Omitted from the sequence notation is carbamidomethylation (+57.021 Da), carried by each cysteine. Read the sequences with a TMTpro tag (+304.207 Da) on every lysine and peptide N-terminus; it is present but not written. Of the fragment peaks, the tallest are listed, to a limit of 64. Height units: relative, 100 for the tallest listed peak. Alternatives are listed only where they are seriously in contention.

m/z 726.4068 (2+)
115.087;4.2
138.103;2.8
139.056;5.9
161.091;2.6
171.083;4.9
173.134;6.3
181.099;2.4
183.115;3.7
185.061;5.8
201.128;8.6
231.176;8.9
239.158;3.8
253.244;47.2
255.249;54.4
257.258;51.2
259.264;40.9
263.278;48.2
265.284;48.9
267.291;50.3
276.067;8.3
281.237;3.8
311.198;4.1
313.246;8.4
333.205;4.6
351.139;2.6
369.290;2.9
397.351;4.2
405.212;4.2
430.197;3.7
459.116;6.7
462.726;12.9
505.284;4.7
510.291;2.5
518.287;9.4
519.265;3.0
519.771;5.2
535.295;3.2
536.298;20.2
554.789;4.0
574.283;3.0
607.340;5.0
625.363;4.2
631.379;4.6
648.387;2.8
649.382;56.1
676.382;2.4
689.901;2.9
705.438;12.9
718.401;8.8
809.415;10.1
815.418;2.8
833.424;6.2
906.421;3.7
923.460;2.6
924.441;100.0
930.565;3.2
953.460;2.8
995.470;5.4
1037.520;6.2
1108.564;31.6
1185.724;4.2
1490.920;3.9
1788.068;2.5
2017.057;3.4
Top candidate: GSSLCDIAILV
Match confidence: very strong, 99%
Mass error: -2.5 ppm; Backbone bonds with an ion: 6 of 10; Protein's organism: Cricetulus griseus; Neutral mass: 1450.799 Da; Cleavage: one end was not made by the enzyme; Stretches of unproven order: G1-S3, I9-V11
Peak annotations: {"b3": 536.298, "b4": 649.382, "b5": 809.415, "b6": 924.441, "b7": 1037.520, "b8": 1108.564, "b3-H2O": 518.287, "b4-H2O": 631.379, "b6-H2O": 906.421}

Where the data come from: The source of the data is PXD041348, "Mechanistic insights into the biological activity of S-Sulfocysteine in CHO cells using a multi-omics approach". Origin (species): Cricetulus griseus. Experimental condition: run type: fraction series; strain: CHO-K1 GS; material: cells; extract: tryptic peptides, high pH reversed-phase fraction; fraction: fraction 3. Protease for the digest: trypsin. The mass spectrometer used for acquisition was timsTOF Pro.